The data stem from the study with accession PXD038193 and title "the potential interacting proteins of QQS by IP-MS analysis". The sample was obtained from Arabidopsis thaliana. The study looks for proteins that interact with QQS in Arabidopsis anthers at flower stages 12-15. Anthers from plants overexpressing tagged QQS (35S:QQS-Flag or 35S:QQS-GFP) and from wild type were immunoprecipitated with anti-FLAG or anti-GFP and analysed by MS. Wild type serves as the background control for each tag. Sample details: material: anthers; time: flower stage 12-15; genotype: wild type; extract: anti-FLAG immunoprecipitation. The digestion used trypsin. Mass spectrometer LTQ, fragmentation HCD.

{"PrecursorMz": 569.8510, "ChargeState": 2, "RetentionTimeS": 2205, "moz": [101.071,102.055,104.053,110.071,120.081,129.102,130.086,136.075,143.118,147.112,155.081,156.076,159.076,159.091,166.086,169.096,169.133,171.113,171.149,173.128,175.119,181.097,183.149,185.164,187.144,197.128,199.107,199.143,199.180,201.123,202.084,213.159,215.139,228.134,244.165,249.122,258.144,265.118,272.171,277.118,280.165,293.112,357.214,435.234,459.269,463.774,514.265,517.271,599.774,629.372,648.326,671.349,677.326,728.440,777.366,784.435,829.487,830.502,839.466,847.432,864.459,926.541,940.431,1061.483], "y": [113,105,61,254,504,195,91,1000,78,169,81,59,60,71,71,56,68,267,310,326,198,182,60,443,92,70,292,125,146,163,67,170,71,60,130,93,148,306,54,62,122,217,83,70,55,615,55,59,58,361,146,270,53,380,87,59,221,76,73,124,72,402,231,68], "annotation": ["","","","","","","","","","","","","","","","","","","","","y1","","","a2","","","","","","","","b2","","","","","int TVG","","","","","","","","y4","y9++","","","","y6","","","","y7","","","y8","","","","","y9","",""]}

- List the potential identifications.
    IVPTVGLNIGR: 0.99

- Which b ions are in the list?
  b2.